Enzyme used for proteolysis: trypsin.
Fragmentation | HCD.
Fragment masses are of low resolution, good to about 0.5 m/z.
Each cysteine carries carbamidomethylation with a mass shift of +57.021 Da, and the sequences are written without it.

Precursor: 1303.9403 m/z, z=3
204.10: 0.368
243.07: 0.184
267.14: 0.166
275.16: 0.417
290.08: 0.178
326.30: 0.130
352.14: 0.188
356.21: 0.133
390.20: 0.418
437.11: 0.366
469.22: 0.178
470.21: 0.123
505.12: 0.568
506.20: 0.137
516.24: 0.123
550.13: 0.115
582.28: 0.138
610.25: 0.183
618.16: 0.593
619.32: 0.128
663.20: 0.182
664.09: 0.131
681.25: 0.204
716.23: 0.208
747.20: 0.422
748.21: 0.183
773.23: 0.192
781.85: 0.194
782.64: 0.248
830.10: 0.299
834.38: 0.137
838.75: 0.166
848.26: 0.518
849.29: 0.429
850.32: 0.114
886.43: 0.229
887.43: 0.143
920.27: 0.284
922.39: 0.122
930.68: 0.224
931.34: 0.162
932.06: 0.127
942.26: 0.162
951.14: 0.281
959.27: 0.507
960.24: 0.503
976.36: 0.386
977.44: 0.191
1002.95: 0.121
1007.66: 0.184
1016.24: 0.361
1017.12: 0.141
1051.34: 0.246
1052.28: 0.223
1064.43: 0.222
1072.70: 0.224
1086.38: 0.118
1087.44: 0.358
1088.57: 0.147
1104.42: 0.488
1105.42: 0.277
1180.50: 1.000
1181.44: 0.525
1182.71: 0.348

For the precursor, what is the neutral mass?
By the relation M = (m/z − 1.00728) × 3, M is 3908.799 Da.

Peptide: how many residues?
A total of 35 residues.

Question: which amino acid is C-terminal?
Lysine (K).

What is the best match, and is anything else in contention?
MYGLSCHAMEPNNGINAGILLCEFLQQTELDDAGK
ID confidence: very high, 99%

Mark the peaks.
1180.50 b10; 618.16 y6; 505.12 y5; 1181.44 b10 isotope; 848.26 y8; 959.27 b18^2+; 1104.42 y10; 747.20 y7; 390.20 y4; 275.16 y3; 976.36 y9; 204.10 y2; 1016.24 b19^2+; 1087.44 y10-NH3; 920.27 b8; 1105.42 y10 isotope; 1051.34 b9; 930.68 b17^2+; 1072.70 b20^2+; 781.85 b14^2+; 977.44 y9 isotope; 352.14 b3; 748.21 y7 isotope; 1088.57 y10-NH3 isotope; 506.20 y5 isotope; 619.32 y6 isotope; 1086.38 y10-H2O

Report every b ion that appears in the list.
b3, b8, b9, b10, b14, b17, b18, b19 and b20.

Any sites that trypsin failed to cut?
No missed sites.